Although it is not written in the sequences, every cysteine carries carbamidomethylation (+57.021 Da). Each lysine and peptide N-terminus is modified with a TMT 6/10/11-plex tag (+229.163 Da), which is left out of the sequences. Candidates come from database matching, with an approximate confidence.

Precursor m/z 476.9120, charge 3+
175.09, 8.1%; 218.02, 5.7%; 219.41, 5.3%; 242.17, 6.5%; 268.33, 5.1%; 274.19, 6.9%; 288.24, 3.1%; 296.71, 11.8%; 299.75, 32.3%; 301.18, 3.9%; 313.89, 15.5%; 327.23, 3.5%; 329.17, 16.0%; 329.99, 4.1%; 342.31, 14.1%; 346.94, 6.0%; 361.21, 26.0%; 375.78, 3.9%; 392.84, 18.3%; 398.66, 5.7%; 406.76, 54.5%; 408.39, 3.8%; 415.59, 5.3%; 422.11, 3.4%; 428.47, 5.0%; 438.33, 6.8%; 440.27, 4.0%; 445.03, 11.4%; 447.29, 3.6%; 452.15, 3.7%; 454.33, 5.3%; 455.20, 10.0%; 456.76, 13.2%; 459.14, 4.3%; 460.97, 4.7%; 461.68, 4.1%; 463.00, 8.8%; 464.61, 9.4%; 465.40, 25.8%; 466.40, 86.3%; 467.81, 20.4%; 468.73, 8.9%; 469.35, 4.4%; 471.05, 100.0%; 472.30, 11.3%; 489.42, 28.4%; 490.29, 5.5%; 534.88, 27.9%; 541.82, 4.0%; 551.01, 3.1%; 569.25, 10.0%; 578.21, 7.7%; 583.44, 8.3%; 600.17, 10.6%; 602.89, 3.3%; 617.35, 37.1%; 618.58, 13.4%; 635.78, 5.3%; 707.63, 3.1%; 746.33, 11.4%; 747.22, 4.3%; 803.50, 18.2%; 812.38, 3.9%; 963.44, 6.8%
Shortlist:
1. VHCGEQQSVR (99%)
Modifications: only the fixed ones; Molecular formula: C55[13C]4H98N19[15N]O19S; Share of listed intensity explained: 48%; Backbone bonds with an ion: 9 of 9; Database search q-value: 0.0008; Source protein: NFX1-type zinc finger-containing protein 1 (Znfx1, Q8R151); Protein's organism: Mus musculus; Residues whose order the peaks leave open: none
Fragment matches: 175.09 = y1 | 274.19 = y2 | 313.89 = b3 2+ | 329.17 = b1 | 342.31 = b4 2+ | 361.21 = y3 | 406.76 = b5 2+ | 438.33 = a2 | 466.40 = b2 | 472.30 = y4-NH3 | 489.42 = y4 | 490.29 = y4 13C | 534.88 = b7 2+ | 551.01 = y9 2+ | 569.25 = b8-H2O 2+ | 617.35 = y5 | 746.33 = y6 | 747.22 = y6 13C | 803.50 = y7 | 812.38 = b5 | 963.44 = y8

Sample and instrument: The study's record names Homo sapiens and Mus musculus. Conditions of this sample: material: sorted blood reticulocytes; method: TMT multiplexed, SPS-MS3 with FAIMS; fraction: BPRP fraction 09. Proteolysis: trypsin. The technique used to fragment the peptides was CID. Expect fragment mass errors of up to 0.5 m/z.